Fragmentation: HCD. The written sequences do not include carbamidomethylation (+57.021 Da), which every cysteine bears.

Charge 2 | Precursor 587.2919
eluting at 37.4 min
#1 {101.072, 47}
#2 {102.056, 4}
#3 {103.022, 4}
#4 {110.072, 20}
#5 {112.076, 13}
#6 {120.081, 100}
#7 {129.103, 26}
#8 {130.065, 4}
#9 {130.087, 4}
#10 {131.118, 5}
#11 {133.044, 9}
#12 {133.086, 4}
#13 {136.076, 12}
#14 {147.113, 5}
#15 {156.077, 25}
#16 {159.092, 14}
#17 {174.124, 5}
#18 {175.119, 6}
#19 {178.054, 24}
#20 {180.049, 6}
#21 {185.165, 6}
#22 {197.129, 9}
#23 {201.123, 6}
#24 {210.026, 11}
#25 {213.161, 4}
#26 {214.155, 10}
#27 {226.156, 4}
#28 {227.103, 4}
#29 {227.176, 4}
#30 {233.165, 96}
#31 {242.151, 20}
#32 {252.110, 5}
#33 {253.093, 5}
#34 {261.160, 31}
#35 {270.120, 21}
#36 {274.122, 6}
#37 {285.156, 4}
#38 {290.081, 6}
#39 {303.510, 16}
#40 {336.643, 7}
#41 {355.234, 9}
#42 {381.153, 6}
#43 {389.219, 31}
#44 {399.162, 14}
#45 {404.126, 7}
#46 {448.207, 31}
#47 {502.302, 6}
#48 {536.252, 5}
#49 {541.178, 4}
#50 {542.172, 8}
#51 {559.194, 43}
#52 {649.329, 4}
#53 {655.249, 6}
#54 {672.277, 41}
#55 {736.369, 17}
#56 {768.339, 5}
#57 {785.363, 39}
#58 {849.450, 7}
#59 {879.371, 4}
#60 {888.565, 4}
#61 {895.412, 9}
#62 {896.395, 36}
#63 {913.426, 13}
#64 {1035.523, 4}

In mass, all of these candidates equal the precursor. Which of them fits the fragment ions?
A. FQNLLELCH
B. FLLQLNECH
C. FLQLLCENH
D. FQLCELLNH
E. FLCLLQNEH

Candidate C, FLQLLCENH. Matched b and y ions: 1 for A, 7 for B, 11 for C, 4 for D and 4 for E.

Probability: 0.99
Annotation:
Imm-Q 101.072
Imm-E 102.056
Imm-H 110.072
Imm-F 120.081
Imm-C(cam) 133.044
y1 156.077
internal-LQ-28 214.155
internal-LL 227.176
a2 233.165
internal-LQ 242.151
y2-18 252.110
y2-17 253.093
b2 261.160
y2 270.120
internal-LC 274.122
internal-CE 290.081
y5^2 336.643
internal-LQL 355.234
y3-18 381.153
b3 389.219
y3 399.162
internal-CEN 404.126
y7-18^2 448.207
b4 502.302
y4-17 542.172
y4 559.194
y5-17 655.249
y5 672.277
y6-17 768.339
y6 785.363
y7-18 895.412
y7-17 896.395
y7 913.426